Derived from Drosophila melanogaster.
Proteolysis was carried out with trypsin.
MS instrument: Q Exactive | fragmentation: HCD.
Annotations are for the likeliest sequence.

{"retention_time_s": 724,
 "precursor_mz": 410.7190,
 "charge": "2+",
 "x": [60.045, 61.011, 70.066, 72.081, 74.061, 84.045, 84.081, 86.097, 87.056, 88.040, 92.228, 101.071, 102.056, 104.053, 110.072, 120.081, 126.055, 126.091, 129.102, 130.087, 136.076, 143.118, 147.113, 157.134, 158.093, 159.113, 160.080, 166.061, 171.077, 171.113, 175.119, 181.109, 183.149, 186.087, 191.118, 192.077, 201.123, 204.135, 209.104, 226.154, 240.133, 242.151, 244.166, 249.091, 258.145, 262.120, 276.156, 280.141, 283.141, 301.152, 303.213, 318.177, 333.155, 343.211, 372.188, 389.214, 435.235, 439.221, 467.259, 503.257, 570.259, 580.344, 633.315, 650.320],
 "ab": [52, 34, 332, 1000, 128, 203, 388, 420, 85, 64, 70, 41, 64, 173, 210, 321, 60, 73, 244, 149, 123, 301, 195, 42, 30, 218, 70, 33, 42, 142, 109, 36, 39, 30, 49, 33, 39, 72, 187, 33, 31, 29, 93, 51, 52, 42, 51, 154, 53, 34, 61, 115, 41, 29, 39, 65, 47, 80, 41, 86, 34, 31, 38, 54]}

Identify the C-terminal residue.
Lysine (K)

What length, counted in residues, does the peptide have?
It contains 8 residues.

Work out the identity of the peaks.
ion	m/z
imm. V	72.081
imm. K-NH3	84.081
imm. N	87.056
imm. F	120.081
y1-H2O	129.102
y1-NH3	130.087
a2	143.118
y1	147.113
b2	171.113
y2	204.135
y3-NH3	301.152
b3	318.177
internal AFN	333.155
y4-NH3	372.188
y4	389.214
b5	503.257
y6	650.320

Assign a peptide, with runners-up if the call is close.
VAFNANGK
Conf.: 99%
Other candidates: none found

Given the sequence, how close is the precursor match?
By calculation the m/z is 410.7192, which means an error of -0.6 ppm.

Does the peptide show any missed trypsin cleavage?
No site was missed.

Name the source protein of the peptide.
Apolipophorins (apolpp, Q9V496), residues 2193 to 2200.